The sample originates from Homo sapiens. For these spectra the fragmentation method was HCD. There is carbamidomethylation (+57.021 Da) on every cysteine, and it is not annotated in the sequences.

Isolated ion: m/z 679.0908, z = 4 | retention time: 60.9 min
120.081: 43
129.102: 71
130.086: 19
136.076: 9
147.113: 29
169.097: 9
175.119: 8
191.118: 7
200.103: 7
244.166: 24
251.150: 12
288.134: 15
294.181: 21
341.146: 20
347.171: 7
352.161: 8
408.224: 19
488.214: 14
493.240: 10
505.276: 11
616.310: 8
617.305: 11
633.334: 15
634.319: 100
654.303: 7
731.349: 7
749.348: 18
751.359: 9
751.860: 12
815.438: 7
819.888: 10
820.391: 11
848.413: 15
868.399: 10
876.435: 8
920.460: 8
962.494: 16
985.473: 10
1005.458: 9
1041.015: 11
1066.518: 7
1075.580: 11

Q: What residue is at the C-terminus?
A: Lysine, written K.

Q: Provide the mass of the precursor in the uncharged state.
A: 2712.334 Da, where the mass equals 4 times (m/z − 1.00728).

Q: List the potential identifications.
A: KGTFAQLSELHCDKLHVDPENFK [0.99]

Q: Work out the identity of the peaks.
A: 120.081 immonium F, 129.102 y1-H2O, 130.086 y1-NH3, 147.113 y1, 169.097 b2-NH3, 200.103 internal AQ, 251.150 internal LH, 294.181 y2, 341.146 internal PEN, 347.171 internal FAQ, 352.161 internal HVD, 408.224 y3, 488.214 internal PENF, 493.240 y8 2+, 505.276 b5, 616.310 b6-NH3, 633.334 b6, 634.319 y5, 749.348 y6, 751.359 y12 2+, 751.860 y12 2+ isotope, 815.438 b8-H2O, 819.888 y13 2+, 820.391 y13 2+ isotope, 848.413 y7, 876.435 y14 2+, 962.494 b9, 985.473 y8, 1041.015 y17 2+, 1075.580 b10

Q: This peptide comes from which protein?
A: Hemoglobin subunit gamma-2 (HBG2, P69892), residues 83 to 105 (shared; other genes: 1).

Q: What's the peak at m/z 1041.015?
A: Peak at m/z 1041.015, assigned y17 2+: the last 17 residues (LSELHCDKLHVDPENFK), charge 2+.

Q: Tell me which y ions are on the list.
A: y1, y2, y3, y5, y6, y7, y8, y12, y13, y14 and y17.